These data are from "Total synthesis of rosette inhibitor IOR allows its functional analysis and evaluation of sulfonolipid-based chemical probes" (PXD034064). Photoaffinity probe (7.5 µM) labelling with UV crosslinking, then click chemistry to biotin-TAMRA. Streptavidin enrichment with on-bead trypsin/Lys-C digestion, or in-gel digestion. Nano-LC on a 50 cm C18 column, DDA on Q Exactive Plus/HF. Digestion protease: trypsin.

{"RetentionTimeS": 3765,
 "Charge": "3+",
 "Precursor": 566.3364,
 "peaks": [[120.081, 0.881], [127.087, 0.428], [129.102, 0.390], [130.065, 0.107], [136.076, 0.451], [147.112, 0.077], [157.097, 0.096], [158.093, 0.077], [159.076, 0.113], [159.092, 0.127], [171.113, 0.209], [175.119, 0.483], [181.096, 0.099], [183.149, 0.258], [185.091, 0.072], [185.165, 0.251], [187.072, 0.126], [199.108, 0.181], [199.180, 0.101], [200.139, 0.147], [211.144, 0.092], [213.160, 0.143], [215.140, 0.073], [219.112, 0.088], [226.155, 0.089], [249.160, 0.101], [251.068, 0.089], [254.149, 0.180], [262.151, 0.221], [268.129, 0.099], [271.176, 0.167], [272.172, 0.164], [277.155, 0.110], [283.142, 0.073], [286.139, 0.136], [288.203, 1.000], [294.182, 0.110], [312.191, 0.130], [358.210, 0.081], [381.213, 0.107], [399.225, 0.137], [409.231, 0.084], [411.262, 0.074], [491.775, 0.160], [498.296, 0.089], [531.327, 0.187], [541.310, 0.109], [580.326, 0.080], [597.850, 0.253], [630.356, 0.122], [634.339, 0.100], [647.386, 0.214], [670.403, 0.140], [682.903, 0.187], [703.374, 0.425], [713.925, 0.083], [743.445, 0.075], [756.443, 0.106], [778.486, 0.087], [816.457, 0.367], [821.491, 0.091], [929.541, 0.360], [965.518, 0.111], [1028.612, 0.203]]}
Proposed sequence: VK[+43.0058]SPTLVLIGDKDLR [probable]
Modified residues: carbamylation on K2; Elemental formula: C75H133N21O23; Error: -0.6 ppm; Backbone bonds with an ion: 9 of 14; From protein: Acylamino-acid-releasing enzyme (PTSG_03166, F2U4F0); Taxon: Salpingoeca rosetta
Assigned peaks: 127.087 -> b2-H2O²⁺; 158.093 -> y1-NH3; 175.119 -> y1; 254.149 -> b2-NH3; 268.129 -> internal SPT-H2O; 271.176 -> b2; 286.139 -> internal SPT; 288.203 -> y2; 294.182 -> internal PTL-H2O; 312.191 -> internal PTL; 358.210 -> b3; 399.225 -> internal SPTL; 411.262 -> internal PTLV; 531.327 -> y4; 670.403 -> y12²⁺; 703.374 -> y6; 713.925 -> y13²⁺; 816.457 -> y7; 929.541 -> y8; 1028.612 -> y9